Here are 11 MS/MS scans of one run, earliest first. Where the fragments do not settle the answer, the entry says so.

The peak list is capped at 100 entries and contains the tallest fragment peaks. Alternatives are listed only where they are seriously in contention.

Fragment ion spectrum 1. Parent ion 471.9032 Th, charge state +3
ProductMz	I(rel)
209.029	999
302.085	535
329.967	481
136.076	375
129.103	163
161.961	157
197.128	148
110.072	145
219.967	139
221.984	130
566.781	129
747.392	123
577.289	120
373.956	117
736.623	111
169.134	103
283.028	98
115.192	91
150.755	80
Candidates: no reliable match

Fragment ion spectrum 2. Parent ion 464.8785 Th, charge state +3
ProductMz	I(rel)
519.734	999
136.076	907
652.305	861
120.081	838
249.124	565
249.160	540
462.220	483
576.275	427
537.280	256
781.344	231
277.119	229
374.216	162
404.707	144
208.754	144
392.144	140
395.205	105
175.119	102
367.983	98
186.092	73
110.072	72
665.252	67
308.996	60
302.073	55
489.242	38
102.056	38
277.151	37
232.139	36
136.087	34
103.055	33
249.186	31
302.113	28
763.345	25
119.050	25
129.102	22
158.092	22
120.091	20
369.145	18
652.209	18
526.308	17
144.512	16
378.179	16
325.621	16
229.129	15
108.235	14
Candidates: no peptide assigned
Part of the spectrum fits: FEDAAYGR, charge 2, m/z 464.71; its peaks: y1 175.119, y2 232.139, b2 277.119, b3 392.144, y3 395.205, y5 537.280, y6 652.305, y7 781.344

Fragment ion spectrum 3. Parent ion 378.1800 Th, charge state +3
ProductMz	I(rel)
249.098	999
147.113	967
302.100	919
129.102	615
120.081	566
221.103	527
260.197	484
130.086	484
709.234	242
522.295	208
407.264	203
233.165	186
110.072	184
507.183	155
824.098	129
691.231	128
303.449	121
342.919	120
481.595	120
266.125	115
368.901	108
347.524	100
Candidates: {"QHEESDFIK": "highly likely, 95%"}
Annotation:
- b2-NH3, 249.098
- y1, 147.113
- y1-H2O, 129.102
- imm. F, 120.081
- y2, 260.197
- y1-NH3, 130.086
- b6-NH3, 709.234
- y4, 522.295
- y3, 407.264
- imm. H, 110.072
- b4-NH3, 507.183
- b2, 266.125

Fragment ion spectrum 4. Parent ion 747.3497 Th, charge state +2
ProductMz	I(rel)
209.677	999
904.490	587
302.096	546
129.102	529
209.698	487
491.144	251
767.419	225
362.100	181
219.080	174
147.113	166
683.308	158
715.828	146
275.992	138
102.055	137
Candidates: {"DMDEVHYEISKK": "highly likely, 90%"}
Annotation:
- y7, 904.490
- y1-H2O, 129.102
- b4, 491.144
- y6, 767.419
- b3, 362.100
- a2, 219.080
- y1, 147.113
- imm. E, 102.055

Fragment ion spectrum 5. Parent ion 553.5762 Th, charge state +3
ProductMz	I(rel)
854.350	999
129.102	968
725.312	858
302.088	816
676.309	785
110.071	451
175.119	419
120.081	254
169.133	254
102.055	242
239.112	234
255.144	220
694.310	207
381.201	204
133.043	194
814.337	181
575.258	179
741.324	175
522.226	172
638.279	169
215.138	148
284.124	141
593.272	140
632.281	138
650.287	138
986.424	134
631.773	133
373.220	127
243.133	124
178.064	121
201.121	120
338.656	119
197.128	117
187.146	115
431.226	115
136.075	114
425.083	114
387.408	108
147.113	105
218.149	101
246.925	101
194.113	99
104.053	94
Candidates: no confident match

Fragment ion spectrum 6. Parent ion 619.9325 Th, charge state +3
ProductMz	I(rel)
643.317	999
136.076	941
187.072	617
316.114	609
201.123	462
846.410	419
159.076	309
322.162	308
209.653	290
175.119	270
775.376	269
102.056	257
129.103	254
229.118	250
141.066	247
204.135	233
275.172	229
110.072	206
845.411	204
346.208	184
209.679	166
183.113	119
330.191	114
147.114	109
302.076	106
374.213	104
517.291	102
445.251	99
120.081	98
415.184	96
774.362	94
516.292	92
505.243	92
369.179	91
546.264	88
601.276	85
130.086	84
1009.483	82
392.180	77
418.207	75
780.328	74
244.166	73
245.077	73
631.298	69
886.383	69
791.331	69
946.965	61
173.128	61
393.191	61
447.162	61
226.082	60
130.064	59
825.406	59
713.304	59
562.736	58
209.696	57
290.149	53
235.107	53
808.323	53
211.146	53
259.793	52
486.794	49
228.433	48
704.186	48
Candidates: unknown
Part of the spectrum fits: DLYAEEAAAQR, charge 2, m/z 618.79; its peaks: y1 175.119, b2 229.118, y3 374.213, b3 392.180, y4 445.251, y5 516.292, y8 845.411

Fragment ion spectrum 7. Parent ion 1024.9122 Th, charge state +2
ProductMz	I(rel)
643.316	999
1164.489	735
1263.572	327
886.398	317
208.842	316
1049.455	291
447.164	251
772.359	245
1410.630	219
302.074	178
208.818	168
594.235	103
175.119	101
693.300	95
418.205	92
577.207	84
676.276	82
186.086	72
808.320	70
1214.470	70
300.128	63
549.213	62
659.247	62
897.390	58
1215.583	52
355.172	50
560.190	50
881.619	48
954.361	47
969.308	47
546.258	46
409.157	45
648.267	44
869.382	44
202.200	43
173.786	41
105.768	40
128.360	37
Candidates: unassigned

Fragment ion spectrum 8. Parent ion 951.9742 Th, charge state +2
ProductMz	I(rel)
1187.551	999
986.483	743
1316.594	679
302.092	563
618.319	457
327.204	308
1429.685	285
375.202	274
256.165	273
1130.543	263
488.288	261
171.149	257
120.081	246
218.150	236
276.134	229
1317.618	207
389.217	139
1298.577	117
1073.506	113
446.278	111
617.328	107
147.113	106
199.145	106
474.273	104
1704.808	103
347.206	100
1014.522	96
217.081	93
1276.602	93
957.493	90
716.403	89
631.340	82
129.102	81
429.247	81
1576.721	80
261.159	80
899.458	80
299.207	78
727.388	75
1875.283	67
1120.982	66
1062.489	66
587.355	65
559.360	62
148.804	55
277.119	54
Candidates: none found

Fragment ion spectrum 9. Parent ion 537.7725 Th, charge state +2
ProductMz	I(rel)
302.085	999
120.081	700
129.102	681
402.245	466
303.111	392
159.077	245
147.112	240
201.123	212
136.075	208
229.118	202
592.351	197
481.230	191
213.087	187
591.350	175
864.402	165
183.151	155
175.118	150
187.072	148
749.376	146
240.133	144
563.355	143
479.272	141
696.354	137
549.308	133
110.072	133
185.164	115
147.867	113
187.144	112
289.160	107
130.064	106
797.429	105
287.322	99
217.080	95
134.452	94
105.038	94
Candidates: unknown

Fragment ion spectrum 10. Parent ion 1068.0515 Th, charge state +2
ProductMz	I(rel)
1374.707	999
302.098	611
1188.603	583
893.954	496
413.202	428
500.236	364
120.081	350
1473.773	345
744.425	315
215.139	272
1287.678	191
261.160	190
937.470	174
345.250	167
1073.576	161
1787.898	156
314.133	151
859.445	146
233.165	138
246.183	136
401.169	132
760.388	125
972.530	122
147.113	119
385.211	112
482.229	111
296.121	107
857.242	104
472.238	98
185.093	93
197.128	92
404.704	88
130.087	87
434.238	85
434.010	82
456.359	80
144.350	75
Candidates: unknown
Part of the spectrum fits: FLSPSEVSVDTIDGENVVVK, charge 2, m/z 1067.55; its peaks: y1 147.113, y2 246.183, b2 261.160, y3 345.250, y7 744.425, b7 760.388, y9 972.530, y11 1188.603, y12 1287.678, y13 1374.707, y14 1473.773

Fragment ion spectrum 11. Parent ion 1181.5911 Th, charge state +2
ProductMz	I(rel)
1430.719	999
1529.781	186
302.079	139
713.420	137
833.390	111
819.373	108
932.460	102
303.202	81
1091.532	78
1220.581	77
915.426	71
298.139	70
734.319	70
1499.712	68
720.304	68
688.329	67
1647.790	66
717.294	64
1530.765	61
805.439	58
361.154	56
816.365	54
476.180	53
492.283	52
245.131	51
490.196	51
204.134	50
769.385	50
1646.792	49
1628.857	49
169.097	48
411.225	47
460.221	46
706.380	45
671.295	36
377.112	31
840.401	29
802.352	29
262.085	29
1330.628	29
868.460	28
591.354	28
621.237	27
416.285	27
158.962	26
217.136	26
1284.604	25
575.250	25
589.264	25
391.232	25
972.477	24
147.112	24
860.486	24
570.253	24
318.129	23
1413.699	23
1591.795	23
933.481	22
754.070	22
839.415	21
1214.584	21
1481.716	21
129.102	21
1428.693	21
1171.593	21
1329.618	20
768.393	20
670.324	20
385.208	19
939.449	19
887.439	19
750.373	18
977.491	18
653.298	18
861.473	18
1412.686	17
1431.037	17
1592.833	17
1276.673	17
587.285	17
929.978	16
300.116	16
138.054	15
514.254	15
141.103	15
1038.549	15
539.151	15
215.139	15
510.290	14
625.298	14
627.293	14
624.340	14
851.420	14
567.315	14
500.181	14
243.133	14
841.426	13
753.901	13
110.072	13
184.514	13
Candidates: {"IMLDNM[Oxidation]VVPLENGDVDVTMLK": "almost certain, 99%"}
Annotation:
- y13, 1430.719
- y14, 1529.781
- b7, 833.390
- b8, 932.460
- y10, 1091.532
- y11, 1220.581
- b8-NH3, 915.426
- b6, 734.319
- b6-NH3, 717.294
- y7, 805.439
- internal-NM[Oxidation]V, 361.154
- b7-NH3, 816.365
- internal-DNM[Oxidation]V, 476.180
- y4, 492.283
- b2, 245.131
- internal-LDNM[Oxidation], 490.196
- b7-CH4SO, 769.385
- y15, 1628.857
- internal-NM[Oxidation]VV, 460.221
- y6, 706.380
- internal-DNM[Oxidation], 377.112
- internal-NM[Oxidation], 262.085
- b8-CH4SO, 868.460
- y5, 591.354
- a2, 217.136
- y3, 391.232
- y1, 147.112
- b5-NH3, 570.253
- y13-NH3, 1413.699
- y1-H2O, 129.102
- b6-CH4SO, 670.324
- y9, 977.491
- y13-H2O, 1412.686
- b5, 587.285
- internal-LE-CO, 215.139
- internal-LE, 243.133

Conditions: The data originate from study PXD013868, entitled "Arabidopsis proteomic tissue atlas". Source organism: Arabidopsis thaliana. Atlas of the proteome and phosphoproteome of 30 tissues of Arabidopsis thaliana Col-0, with protein complex profiling by size-exclusion chromatography in leaf, flower and root, and a seed protein chase experiment with cycloheximide or MG132 over 8 to 24 h. Each sample was deeply fractionated offline, so runs are fractions of samples. Sample conditions: strain: Columbia-0; genotype: wild type. Proteins were cut into peptides with trypsin. The measurements used Q Exactive HF as the mass spectrometer and HCD for fragmentation.